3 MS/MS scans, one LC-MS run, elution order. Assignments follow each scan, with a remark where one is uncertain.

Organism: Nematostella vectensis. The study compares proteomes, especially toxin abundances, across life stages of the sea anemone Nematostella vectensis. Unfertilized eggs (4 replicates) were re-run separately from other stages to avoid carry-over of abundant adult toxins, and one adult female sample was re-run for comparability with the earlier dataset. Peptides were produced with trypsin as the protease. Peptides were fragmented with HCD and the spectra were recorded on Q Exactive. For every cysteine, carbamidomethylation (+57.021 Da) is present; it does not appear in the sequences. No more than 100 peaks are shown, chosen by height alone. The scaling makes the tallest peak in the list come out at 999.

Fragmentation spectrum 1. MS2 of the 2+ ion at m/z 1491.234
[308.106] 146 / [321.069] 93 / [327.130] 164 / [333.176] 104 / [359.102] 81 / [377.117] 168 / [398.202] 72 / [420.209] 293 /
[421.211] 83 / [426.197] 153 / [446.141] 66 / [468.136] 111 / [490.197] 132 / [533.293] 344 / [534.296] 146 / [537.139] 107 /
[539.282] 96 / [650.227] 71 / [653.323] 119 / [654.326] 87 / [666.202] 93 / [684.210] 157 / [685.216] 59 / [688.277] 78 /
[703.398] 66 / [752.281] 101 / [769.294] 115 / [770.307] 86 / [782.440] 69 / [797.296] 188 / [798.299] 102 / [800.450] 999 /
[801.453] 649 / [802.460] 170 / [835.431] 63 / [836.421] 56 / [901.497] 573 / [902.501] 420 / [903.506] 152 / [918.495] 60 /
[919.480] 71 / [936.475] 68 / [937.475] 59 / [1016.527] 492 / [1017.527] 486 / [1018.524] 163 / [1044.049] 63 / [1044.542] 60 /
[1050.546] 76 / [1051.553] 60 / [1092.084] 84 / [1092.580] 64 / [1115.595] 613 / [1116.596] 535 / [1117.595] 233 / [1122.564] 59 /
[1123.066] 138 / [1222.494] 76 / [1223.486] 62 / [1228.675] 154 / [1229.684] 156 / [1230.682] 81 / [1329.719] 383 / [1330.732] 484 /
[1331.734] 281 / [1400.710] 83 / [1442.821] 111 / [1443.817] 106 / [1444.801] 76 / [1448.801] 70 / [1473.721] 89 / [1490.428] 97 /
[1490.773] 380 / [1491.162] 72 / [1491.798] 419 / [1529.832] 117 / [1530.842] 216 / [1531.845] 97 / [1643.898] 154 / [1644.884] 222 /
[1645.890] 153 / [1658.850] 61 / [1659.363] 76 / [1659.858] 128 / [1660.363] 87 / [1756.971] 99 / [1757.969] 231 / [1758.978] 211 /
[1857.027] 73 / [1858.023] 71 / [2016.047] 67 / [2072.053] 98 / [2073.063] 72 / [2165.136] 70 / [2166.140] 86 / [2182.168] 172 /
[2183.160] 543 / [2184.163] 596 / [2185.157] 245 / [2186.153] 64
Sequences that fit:
#1 FCCSELPNDVLN[Deamidated]SITIVDTPGILSGEK selected as M+2 (probable)
Peak assignments: b2 = 308.106, int CC = 321.069, int PND = 327.130, y3 = 333.176, y4 = 420.209, y4 M+1 = 421.211, int PNDV = 426.197, b3 = 468.136, int CSEL = 490.197, y5 = 533.293, y5 M+1 = 534.296, int CCSE = 537.139, int PNDVL = 539.282, b5-H2O = 666.202, b5 = 684.210, b5 M+1 = 685.216, y7 = 703.398, y8-H2O = 782.440, b6 = 797.296, b6 M+1 = 798.299, y8 = 800.450, y8 M+1 = 801.453, y8 M+2 = 802.460, y9 = 901.497, y9 M+1 = 902.501, y9 M+2 = 903.506, y10 = 1016.527, y10 M+1 = 1017.527, y10 M+2 = 1018.524, y21^2+ = 1092.084, y21^2+ M+1 = 1092.580, y11 = 1115.595, y11 M+1 = 1116.596, y11 M+2 = 1117.595, b10 = 1222.494, y12 = 1228.675, y12 M+1 = 1229.684, y12 M+2 = 1230.682, y13 = 1329.719, y13 M+1 = 1330.732, y13 M+2 = 1331.734, y14 = 1442.821, y14 M+1 = 1443.817, y15 = 1529.832, y15 M+1 = 1530.842, y15 M+2 = 1531.845, y16 = 1644.884, y16 M+1 = 1645.890, y17 = 1757.969, y17 M+1 = 1758.978, y18 = 1857.027, y18 M+1 = 1858.023, y21-H2O = 2165.136, y21-H2O M+1 = 2166.140, y21 = 2183.160, y21 M+1 = 2184.163, y21 M+2 = 2185.157, y21 M+3 = 2186.153

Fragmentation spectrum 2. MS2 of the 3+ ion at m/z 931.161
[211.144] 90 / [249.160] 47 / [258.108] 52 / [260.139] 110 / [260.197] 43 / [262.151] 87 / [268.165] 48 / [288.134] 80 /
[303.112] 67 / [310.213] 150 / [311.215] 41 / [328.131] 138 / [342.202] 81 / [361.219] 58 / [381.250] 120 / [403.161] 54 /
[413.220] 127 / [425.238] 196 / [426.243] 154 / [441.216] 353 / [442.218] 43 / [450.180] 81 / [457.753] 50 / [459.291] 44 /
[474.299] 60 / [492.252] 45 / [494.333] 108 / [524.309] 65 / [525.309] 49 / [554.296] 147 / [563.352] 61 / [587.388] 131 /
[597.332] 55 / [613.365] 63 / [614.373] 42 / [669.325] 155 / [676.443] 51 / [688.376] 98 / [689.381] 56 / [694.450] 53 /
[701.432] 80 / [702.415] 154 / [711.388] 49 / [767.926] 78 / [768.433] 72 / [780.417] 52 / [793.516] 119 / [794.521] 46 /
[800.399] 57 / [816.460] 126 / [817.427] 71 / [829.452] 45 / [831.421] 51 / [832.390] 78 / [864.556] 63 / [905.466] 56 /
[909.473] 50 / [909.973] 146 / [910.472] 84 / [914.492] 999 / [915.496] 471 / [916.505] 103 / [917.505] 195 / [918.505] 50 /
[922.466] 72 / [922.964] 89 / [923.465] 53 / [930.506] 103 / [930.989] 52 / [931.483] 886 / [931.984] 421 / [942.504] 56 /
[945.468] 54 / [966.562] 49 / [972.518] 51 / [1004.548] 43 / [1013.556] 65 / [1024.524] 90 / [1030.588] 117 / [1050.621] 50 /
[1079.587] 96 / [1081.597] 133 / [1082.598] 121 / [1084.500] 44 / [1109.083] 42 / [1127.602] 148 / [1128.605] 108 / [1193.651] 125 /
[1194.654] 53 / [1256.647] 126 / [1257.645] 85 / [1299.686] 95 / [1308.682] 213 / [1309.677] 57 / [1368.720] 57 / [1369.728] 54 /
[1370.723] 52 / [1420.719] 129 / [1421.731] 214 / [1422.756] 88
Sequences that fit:
#1 APVLISLVAGEAADN[Deamidated]LENVPDDIIVSR (favoured)
#2 APVLISLVAGEAADNLENVPDDIIVSR selected as M+1 (outside chance)
Peak assignments, assuming the first: int AGE = 258.108, y2 = 262.151, b3 = 268.165, int PVL = 310.213, int PVL M+1 = 311.215, int DII = 342.202, y3 = 361.219, b4 = 381.250, y8^2+ = 457.753, y4 = 474.299, b5 = 494.333, b6-H2O = 563.352, y5 = 587.388, b7-H2O = 676.443, b7 = 694.450, y6 = 702.415, b8 = 793.516, b8 M+1 = 794.521, y14^2+ = 800.399, b9 = 864.556, y8 = 914.492, y8 M+1 = 915.496, y8 M+2 = 916.505, y9 = 1013.556, b11 = 1050.621, y10 = 1127.602, y10 M+1 = 1128.605, y11 = 1256.647, y11 M+1 = 1257.645, b15 = 1422.756

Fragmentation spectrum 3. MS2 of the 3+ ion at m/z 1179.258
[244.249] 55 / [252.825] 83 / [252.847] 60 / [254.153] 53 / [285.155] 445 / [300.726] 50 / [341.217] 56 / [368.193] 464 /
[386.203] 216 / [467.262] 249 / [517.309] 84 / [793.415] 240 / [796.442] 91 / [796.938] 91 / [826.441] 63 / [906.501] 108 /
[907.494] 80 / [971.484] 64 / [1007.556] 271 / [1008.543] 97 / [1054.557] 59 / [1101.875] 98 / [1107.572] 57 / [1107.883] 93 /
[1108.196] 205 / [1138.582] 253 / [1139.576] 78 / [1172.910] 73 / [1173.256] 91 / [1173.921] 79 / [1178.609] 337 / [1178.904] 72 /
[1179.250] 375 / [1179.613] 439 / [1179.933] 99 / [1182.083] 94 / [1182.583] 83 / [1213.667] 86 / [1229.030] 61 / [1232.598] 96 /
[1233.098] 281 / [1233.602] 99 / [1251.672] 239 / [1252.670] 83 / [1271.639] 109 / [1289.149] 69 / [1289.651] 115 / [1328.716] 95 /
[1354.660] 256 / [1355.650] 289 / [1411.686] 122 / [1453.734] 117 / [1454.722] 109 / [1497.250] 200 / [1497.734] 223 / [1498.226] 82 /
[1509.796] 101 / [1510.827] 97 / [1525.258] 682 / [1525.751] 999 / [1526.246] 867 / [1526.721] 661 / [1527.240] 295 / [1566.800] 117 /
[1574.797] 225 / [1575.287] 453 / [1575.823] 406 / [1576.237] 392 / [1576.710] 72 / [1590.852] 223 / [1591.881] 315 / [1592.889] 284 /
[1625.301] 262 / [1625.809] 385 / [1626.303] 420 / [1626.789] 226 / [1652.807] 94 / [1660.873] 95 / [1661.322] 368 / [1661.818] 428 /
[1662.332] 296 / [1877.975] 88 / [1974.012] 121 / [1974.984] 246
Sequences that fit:
#1 NVATVGGNLMLTHDHPYFLSDLMTIFETIGAR selected as M+2 (secure)
Peak assignments: b3 = 285.155, b4-H2O = 368.193, b4 = 386.203, b5-H2O = 467.262, y5 = 517.309, y7 = 793.415, b9 = 826.441, y8 = 906.501, y9 = 1007.556, y10 = 1138.582, y10 M+1 = 1139.576, prec-NH3^3+ = 1172.910, y20^2+ = 1182.083, y20^2+ M+1 = 1182.583, y21^2+ = 1232.598, y21^2+ M+1 = 1233.098, y21^2+ M+2 = 1233.602, y11 = 1251.672, y11 M+1 = 1252.670, y22^2+ = 1289.149, y22^2+ M+1 = 1289.651, y23^2+ = 1354.660, y13 = 1453.734, y27^2+ = 1525.258, y27^2+ M+1 = 1525.751, y27^2+ M+2 = 1526.246, y14 = 1566.800, y28^2+ = 1574.797, y28^2+ M+1 = 1575.287, y29^2+ = 1625.301, y29^2+ M+1 = 1625.809, y29^2+ M+2 = 1626.303, y17 = 1974.012